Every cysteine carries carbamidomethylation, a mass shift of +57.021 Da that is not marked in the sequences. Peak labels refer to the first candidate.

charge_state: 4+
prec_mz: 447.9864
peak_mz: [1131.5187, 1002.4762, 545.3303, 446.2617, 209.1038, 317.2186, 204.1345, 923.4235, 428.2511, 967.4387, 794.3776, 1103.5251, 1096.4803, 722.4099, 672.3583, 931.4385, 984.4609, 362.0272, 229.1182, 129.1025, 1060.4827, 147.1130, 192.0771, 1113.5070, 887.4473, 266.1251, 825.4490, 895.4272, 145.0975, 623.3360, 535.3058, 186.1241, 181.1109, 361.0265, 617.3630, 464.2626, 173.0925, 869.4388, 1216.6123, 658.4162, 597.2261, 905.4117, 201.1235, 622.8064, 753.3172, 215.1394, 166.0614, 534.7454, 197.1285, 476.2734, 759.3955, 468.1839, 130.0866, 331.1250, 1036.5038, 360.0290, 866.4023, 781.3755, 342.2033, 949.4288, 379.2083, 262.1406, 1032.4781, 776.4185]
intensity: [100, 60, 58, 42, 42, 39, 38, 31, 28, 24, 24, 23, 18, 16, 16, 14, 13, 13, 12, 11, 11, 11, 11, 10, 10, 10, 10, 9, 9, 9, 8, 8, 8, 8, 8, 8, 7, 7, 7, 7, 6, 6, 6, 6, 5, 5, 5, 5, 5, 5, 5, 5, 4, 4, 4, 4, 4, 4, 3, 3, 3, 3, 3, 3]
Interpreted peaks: 147.1130 = y1+; 204.1345 = y2+; 317.2186 = y3+; 446.2617 = y4+; 545.3303 = y5+; 658.4162 = y6+; 209.1038 = b2+; 266.1251 = b3+; 379.2083 = b4+; 672.3583 = b7+; 759.3955 = b8+; 887.4473 = b9+; 1002.4762 = b10+; 1131.5187 = b11+; 622.8064 = b12++; 129.1025 = y1-H2O+; 130.0866 = y1-NH3+; 186.1241 = y2-H2O+; 428.2511 = y4-H2O+; 869.4388 = b9-H2O+; 984.4609 = b10-H2O+; 1113.5070 = b11-H2O+; 181.1109 = a2+; 1103.5251 = a11+; 201.1235 = int(VE-CO); 229.1182 = int(VE); 331.1250 = int(SQD); 342.2033 = int(EIV); 468.1839 = int(HSQD)
Best match: AHGIGVHSQDEIVELGK (99%)
PTMs: none | Chemical formula: C77H125N23O26 | Calculated mass: 1787.9166 Da | Mass error: -0.1 ppm | Share of listed intensity explained: 65% | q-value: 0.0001 | Protein match: Failed axon connections (LOC113495770, A0A7E5VQC0) | Location: 220-236 | Species: Trichoplusia ni | Stretches of unproven order: A1-H2, G5-H7

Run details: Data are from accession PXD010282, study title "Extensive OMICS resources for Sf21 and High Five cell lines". Species in the dataset: Spodoptera frugiperda and Trichoplusia ni. Experimental condition: strain: High Five; material: cells; extract: tryptic peptides, high pH reversed-phase prefractionated; method: MaxQuant Andromeda peak list, HCD FTMS. Protease for the digest: trypsin. Multiply charged fragments may be listed at their singly charged m/z, since the data were charge-deconvoluted.